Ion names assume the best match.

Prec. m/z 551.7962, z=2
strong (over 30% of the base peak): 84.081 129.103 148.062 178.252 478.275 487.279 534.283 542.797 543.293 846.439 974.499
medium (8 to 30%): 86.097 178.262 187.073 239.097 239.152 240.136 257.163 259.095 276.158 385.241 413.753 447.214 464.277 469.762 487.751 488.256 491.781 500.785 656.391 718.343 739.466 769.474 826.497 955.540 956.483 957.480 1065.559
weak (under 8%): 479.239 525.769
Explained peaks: b8^2 = 478.28 | p-NH3^2 = 543.29 | imm(K-NH3) = 84.08 | y7 = 846.44 | y8 = 974.50 | p-H2O^2 = 542.80 | y1 = 148.06 | b8-NH3^2 = 469.76 | y6 = 718.34 | b5 = 656.39 | b2-NH3 = 240.14 | y2-H2O = 259.10 | b2-H2O = 239.15 | b7^2 = 413.75 | b8 = 955.54 | y8-NH3 = 957.48 | b7 = 826.50 | b6^2 = 385.24 | b2 = 257.16 | y8^2 = 487.75 | internal GE = 187.07 | b6 = 769.47 | y4 = 447.21 | imm(L/I) = 86.10 | y8-H2O = 956.48 | y8-NH3^2 = 479.24
Best candidate: KQKRDLGEE
Confidence in the match: confident
Modified residues: none
Calculated monoisotopic mass: 1101.5778 Da
Backbone bonds with an ion: 7 of 8
Observed mass: 1101.578 Da
Residues whose order the peaks leave open: R4-D5

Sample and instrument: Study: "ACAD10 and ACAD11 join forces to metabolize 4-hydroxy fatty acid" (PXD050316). The sample derives from Homo sapiens. HA/SBP-tagged ACAD10 affinity-purified from HepG2 lysate with anti-HA or streptavidin beads; S-Trap digestion with trypsin/LysC; nano-LC reversed-phase C18 gradient; Orbitrap Fusion Lumos DDA with HCD, Orbitrap MS1/MS2; Proteome Discoverer Sequest search. Sample conditions: material: cell lysate affinity pull-down; extract: anti-HA pull-down. Note that the data were acquired on Orbitrap Fusion Lumos with HCD fragmentation.